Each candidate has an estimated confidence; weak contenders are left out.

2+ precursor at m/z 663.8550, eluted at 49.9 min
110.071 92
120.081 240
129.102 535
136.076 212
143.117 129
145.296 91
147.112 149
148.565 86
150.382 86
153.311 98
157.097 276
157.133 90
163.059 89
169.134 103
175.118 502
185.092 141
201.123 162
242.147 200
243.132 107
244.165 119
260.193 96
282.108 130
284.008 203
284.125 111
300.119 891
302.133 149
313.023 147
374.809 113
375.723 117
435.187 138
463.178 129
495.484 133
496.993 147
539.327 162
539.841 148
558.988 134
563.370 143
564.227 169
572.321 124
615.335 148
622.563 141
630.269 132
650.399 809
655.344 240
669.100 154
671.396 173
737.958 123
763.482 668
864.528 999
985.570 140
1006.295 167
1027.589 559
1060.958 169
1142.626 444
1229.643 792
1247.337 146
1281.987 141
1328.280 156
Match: PSDYTLSFLKR
ID confidence: very high
PTMs: none
Calculated monoisotopic mass: 1325.6980 Da
Mass error: -1.9 ppm
Share of listed intensity explained: 59%
Protein match: Menin (MEN1, O00255)
Observed mass: 1325.695 Da
Labelled peaks: 120.081 is imm(F), 136.076 is imm(Y), 157.097 is a2, 175.118 is y1, 185.092 is b2, 201.123 is internal LS, 282.108 is b3-H2O, 300.119 is b3, 435.187 is a4, 463.178 is b4, 563.370 is y4, 564.227 is b5, 615.335 is y10^2, 650.399 is y5, 655.344 is parent-NH3^2, 763.482 is y6, 864.528 is y7, 1027.589 is y8, 1142.626 is y9, 1229.643 is y10

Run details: Organism(s): Homo sapiens. Fragmentation was done with HCD.